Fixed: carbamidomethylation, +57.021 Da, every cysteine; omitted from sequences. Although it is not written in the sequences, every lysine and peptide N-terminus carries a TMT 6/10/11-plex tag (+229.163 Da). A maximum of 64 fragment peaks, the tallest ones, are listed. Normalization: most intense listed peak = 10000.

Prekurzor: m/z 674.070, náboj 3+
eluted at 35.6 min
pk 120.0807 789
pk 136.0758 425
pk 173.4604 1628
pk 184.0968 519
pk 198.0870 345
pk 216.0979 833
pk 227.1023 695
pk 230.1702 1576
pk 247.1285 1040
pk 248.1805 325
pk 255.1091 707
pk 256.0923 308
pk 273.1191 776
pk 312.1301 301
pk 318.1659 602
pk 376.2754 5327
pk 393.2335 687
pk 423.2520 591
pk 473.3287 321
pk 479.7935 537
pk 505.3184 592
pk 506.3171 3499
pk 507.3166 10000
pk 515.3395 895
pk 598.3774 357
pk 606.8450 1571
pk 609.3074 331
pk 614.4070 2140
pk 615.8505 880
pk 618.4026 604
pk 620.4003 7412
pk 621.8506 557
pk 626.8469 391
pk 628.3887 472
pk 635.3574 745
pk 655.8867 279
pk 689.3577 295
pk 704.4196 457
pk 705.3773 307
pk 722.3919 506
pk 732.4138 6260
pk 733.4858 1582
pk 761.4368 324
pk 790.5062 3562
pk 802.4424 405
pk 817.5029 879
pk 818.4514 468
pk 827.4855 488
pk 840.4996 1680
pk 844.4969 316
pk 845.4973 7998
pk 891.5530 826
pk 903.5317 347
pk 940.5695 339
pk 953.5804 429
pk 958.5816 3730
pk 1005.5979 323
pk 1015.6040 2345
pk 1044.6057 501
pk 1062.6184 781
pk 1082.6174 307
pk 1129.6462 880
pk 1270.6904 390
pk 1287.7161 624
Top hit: YLPELLGNTGLLMK, probability 99%
Explained intensity: 74%
Cleavages seen: 12 of 13
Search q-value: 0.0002
Taxon: Homo sapiens
Observed mass: 2019.188 Da
Stretches of unproven order: P3-E4
Interpreted peaks:
pk 120.0807 789 [?]
pk 136.0758 425 [imm Y]
pk 173.4604 1628 [?]
pk 184.0968 519 [?]
pk 198.0870 345 [int NT-H2O]
pk 216.0979 833 [int NT]
pk 227.1023 695 [int PE]
pk 230.1702 1576 [cleaved tag]
pk 247.1285 1040 [?]
pk 248.1805 325 [?]
pk 255.1091 707 [int GNT-H2O]
pk 256.0923 308 [?]
pk 273.1191 776 [int GNT]
pk 312.1301 301 [?]
pk 318.1659 602 [?]
pk 376.2754 5327 [y1]
pk 393.2335 687 [b1]
pk 423.2520 591 [?]
pk 473.3287 321 [?]
pk 479.7935 537 [?]
pk 505.3184 592 [?]
pk 506.3171 3499 [b2]
pk 507.3166 10000 [y2]
pk 515.3395 895 [?]
pk 598.3774 357 [?]
pk 606.8450 1571 [?]
pk 609.3074 331 [?]
pk 614.4070 2140 [?]
pk 615.8505 880 [?]
pk 618.4026 604 [?]
pk 620.4003 7412 [y3]
pk 621.8506 557 [?]
pk 626.8469 391 [?]
pk 628.3887 472 [?]
pk 635.3574 745 [?]
pk 655.8867 279 [?]
pk 689.3577 295 [?]
pk 704.4196 457 [a4]
pk 705.3773 307 [?]
pk 722.3919 506 [?]
pk 732.4138 6260 [b4]
pk 733.4858 1582 [y4]
pk 761.4368 324 [?]
pk 790.5062 3562 [y5]
pk 802.4424 405 [?]
pk 817.5029 879 [a5]
pk 818.4514 468 [?]
pk 827.4855 488 [b5-H2O]
pk 840.4996 1680 [?]
pk 844.4969 316 [?]
pk 845.4973 7998 [b5]
pk 891.5530 826 [y6]
pk 903.5317 347 [?]
pk 940.5695 339 [b6-H2O]
pk 953.5804 429 [?]
pk 958.5816 3730 [b6]
pk 1005.5979 323 [y7]
pk 1015.6040 2345 [b7]
pk 1044.6057 501 [y8-H2O]
pk 1062.6184 781 [y8]
pk 1082.6174 307 [?]
pk 1129.6462 880 [b8]
pk 1270.6904 390 [b10-NH3]
pk 1287.7161 624 [b10]

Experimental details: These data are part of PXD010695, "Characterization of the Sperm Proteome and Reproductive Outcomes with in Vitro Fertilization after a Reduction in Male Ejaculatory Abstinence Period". The sample was prepared from Homo sapiens. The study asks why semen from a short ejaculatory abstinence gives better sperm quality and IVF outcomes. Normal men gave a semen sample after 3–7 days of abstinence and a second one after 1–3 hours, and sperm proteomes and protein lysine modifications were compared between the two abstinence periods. The sample: material: sperm from semen; clinical group: normal. Protease for the digest: trypsin. Peptides were fragmented with HCD and the spectra were recorded on Orbitrap Fusion.